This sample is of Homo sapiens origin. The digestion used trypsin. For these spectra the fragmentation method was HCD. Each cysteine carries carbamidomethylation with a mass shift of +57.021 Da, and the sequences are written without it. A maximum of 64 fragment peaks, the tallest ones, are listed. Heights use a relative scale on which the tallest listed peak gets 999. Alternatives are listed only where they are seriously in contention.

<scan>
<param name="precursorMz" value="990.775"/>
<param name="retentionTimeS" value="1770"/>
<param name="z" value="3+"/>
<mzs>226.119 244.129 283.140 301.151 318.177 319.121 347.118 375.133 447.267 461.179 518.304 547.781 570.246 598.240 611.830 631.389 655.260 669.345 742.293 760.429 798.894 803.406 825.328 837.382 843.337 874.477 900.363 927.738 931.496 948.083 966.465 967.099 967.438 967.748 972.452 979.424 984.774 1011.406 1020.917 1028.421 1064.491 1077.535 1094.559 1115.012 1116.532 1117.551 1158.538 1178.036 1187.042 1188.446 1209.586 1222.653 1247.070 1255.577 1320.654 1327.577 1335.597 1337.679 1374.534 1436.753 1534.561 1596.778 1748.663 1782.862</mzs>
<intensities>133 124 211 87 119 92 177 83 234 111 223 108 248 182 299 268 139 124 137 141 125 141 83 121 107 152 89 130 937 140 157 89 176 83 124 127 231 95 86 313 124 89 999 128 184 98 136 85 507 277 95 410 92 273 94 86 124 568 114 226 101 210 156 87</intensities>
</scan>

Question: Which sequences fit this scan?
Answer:
1. ATQCHGSTGQCWCVDKYGNELAGSRK | 99%

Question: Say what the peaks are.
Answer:
m/z 447.267: y4
m/z 518.304: y5
m/z 631.389: y6
m/z 760.429: y7
m/z 874.477: y8
m/z 931.496: y9
m/z 1094.559: y10
m/z 547.781: y10++
m/z 1222.653: y11
m/z 611.830: y11++
m/z 1337.679: y12
m/z 669.345: y12++
m/z 1436.753: y13
m/z 1596.778: y14
m/z 798.894: y14++
m/z 1782.862: y15
m/z 1064.491: y18++
m/z 1115.012: y19++
m/z 1158.538: y20++
m/z 1187.042: y21++
m/z 1255.577: y22++
m/z 1335.597: y23++
m/z 967.099: y25+++
m/z 301.151: b3
m/z 461.179: b4
m/z 598.240: b5
m/z 655.260: b6
m/z 742.293: b7
m/z 843.337: b8
m/z 900.363: b9
m/z 1028.421: b10
m/z 1188.446: b11
m/z 1374.534: b12
m/z 1534.561: b13
m/z 1748.663: b15
m/z 1077.535: y10-NH3
m/z 1320.654: y12-NH3
m/z 1178.036: y21-H2O++
m/z 283.140: b3-H2O
m/z 825.328: b8-H2O
m/z 1011.406: b10-NH3
m/z 570.246: a5
m/z 984.774: parent-H2O+++
m/z 244.129: internal-DK
m/z 319.121: internal-CW-CO
m/z 347.118: internal-CW
m/z 375.133: internal-CVD
m/z 967.438: y25+++ 13C